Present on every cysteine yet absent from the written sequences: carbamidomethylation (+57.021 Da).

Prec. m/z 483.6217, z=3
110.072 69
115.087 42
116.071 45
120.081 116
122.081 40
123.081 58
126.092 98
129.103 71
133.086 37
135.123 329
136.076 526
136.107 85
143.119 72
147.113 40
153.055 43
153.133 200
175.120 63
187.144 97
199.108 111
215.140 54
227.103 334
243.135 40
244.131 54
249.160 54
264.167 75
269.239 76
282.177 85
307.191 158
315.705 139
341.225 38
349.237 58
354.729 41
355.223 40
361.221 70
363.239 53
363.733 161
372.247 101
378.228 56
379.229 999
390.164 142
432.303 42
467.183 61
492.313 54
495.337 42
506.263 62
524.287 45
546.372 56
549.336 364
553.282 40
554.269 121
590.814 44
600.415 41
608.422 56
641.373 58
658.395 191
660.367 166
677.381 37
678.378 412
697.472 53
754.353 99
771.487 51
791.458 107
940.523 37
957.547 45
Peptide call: K[Label:13C(6)]K[Label:13C(6)]PEYLEGLPEK[Label:13C(6)] (0.99)
Modifications: a heavy SILAC label on K1, a heavy SILAC label on K2 and a heavy SILAC label on K12
Elemental formula: C48[13C]18H107N15O20
Share of listed intensity explained: 65%
Cleavages seen: 9 of 11
Fragment ions:
y1	153.13
y2	282.18
y3	379.23
y4	492.31
y5	549.34
y6	678.38
y7	791.46
y10^2+	590.81
b2	269.24
b2^2+	135.12
b4	495.34
b5	658.40
b6	771.49
b8	957.55
y1-NH3	136.11
y2-H2O	264.17
y3-H2O	361.22
y6-H2O	660.37
b5-NH3	641.37
b8-NH3	940.52
internal PE-CO	199.11
internal LE-CO	215.14
internal PE	227.10
internal LE	243.14
internal PEY	390.16
internal K[Label:13C(6)]PEY	524.29
imm(Y)	136.08

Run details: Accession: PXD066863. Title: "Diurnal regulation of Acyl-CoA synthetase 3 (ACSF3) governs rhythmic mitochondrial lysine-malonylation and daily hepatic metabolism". Sample species: Mus musculus. Experimental condition: material: liver; genotype: Acsf3 knockdown (sh-Acsf3); time: 21 hour; extract: anti-malonyl-lysine antibody enrichment; spike-in: heavy SILAC liver reference mix. Protein cleavage by trypsin. Measured on Orbitrap Exploris 480 (HCD).